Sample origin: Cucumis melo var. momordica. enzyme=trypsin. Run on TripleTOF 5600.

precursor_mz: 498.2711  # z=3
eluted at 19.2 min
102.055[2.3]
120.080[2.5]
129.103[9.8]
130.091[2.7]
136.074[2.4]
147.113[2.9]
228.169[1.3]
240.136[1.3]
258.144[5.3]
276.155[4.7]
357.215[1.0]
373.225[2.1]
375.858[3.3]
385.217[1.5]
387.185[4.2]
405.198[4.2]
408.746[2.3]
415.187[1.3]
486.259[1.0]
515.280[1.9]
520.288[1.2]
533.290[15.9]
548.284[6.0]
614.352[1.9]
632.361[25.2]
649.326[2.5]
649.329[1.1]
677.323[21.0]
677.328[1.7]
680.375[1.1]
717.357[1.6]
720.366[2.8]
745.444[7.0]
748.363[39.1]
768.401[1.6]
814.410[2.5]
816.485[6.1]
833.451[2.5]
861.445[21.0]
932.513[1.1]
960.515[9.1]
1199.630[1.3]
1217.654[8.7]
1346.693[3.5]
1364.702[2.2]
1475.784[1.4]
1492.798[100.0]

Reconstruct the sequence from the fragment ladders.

Precursor m/z 498.2711, charge 3+, neutral mass 1491.791 Da.

The y-ion series, read from the C-terminus, with a start of 19.018 (water plus a proton):
y1 147.113: +128.095 = K
y2 276.155: +129.042 = E
y3 405.198: +129.043 = E
y4 533.290: +128.092 = K
y5 632.361: +99.071 = V
y6 745.444: +113.083 = L/I
y7 816.485: +71.041 = A
Gap between the last y ion and the whole peptide (MH+): 676.31 = a gap, not read here

The b ladder begins at 1.007 (a proton) and is read from the N-terminus:
b? 385.217: +384.210 = a gap, not read here
b? 548.284: +163.067 = Y
b? 677.323: +129.039 = E
b? 748.363: +71.040 = A
b? 861.445: +113.082 = L/I
b? 960.515: +99.070 = V
b? 1217.654: +257.139 = a gap consistent with E + K, or R + T
b? 1346.693: +129.039 = E
Spacing between the final b ion and MH+ minus water: 128.10 = K

Together the steps give [384.210]YEALVKEEK, with each open stretch written as its mass. Any L could be I.

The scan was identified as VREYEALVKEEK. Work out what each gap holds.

Gap 384.210 -> VRE (384.212)
The peptide's calculated mass is 1491.793 Da.

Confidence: 99%
Assigned peaks: 102.055 E immonium; 120.080 b2-NH3(2+); 129.103 y1-H2O; 136.074 Y immonium; 147.113 y1; 228.169 internal VK; 258.144 y2-H2O; 276.155 y2; 357.215 internal VKE; 373.225 y6(2+); 385.217 b3; 387.185 y3-H2O; 405.198 y3; 408.746 y7(2+); 486.259 internal VKEE; 515.280 y4-H2O; 520.288 a4; 533.290 y4; 548.284 b4; 614.352 y5-H2O; 632.361 y5; 649.329 a5; 677.323 b5; 720.366 a6; 745.444 y6; 748.363 b6; 816.485 y7; 833.451 a7; 861.445 b7; 932.513 a8; 960.515 b8; 1199.630 b10-H2O; 1217.654 b10; 1346.693 b11; 1492.798 precursor